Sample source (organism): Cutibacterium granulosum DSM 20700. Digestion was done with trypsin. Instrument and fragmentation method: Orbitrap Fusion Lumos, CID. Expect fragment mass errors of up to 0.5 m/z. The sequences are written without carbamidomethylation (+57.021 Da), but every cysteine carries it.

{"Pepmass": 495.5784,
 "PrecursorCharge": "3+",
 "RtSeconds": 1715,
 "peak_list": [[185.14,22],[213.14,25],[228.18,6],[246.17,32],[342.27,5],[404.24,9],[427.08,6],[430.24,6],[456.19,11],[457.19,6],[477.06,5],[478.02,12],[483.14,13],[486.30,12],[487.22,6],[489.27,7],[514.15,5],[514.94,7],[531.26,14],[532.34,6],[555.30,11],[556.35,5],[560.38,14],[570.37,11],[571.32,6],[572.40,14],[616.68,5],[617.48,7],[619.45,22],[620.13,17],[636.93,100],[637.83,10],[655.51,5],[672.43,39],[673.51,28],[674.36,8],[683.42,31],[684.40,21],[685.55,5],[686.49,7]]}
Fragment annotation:
246.17,y2
572.40,y11++
636.93,y12++
686.49,y13++
213.14,b2
342.27,b3
620.13,b12++
228.18,y2-H2O
185.14,a2
Sequence: IVEADLAMHDGSAR [highly likely]
Modifications: none
Formula: C61H101N19O22S
Matched intensity: 39%
Bonds covered: 4 of 13
Order not shown by the fragments: A4-S12, A13-R14